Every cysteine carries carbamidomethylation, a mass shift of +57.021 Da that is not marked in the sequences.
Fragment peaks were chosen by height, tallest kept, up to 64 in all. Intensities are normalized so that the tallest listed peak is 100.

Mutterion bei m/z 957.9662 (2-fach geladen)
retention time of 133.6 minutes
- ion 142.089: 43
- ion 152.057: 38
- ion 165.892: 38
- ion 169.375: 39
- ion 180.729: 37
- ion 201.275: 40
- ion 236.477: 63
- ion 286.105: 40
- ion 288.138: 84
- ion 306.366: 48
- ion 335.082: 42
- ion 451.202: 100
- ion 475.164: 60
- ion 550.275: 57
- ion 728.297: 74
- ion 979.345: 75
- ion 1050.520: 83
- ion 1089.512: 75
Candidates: {"(+43.01)-MLYVIYAQDNANSLEK": 0.40}
Observed mass: 1913.918 Da
Marked peaks: 451.20 b3+, 288.14 b2+, 1089.51 y10+, 550.28 b4+

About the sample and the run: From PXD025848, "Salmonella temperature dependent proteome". The sample is from Salmonella enterica subsp. enterica serovar Typhimurium str. 14028S. Experimental condition: strain: 14028s (NCTC 12023); genotype: wild type; material: whole cell lysate; treatment: growth temperature 20 °C; medium: LB medium. Protease for the digest: trypsin. Tandem mass spectra were obtained on Q Exactive.